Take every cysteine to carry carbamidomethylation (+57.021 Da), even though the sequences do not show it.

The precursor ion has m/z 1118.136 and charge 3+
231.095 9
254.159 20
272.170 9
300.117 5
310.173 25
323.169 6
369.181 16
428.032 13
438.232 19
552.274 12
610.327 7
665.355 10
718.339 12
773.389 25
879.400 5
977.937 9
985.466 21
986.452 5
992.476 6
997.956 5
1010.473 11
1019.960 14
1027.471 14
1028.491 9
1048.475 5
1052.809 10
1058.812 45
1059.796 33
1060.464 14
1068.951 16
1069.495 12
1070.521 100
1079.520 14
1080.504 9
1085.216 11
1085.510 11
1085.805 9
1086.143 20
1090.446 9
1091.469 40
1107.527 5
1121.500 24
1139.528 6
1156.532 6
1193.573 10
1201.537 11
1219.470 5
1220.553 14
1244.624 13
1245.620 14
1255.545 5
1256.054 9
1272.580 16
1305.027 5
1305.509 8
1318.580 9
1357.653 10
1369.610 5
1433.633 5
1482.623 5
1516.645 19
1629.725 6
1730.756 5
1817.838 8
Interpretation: RPDIQYPDATDEDITS[Phospho]HVES[Phospho]EELNGAYK (confidence 0.75); alternatively RPDIQYPDATDEDIT[Phospho]SHVES[Phospho]EELNGAYK (confidence 0.20)
Source protein: Osteopontin isoform a (SPP1, F7F5M6)
Protein's organism: Macaca mulatta
Measured neutral mass: 3351.386 Da
Peak annotations under the best match: {"773.389": "b6", "310.173": "y2", "1121.500": "y10-H3PO4", "985.466": "b8", "254.159": "b2", "1516.645": "b13", "438.232": "y4", "369.181": "b3", "1272.580": "b11", "1220.553": "y11-H3PO4", "552.274": "y5", "665.355": "y6", "1090.446": "y9", "610.327": "b5", "1629.725": "b14", "1139.528": "b10-H2O", "1730.756": "b15", "1255.545": "b11-NH3", "1219.470": "y10"}

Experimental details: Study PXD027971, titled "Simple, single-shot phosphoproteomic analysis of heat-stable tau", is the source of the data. The study's record names Macaca mulatta and Rattus norvegicus. The sample: material: dorsolateral prefrontal cortex; time: 25.3 years of age; age group: aged; extract: heat-stable fraction, TiO2 phosphopeptide enrichment. Cleavage enzyme: trypsin. Tandem mass spectra were obtained on Q Exactive.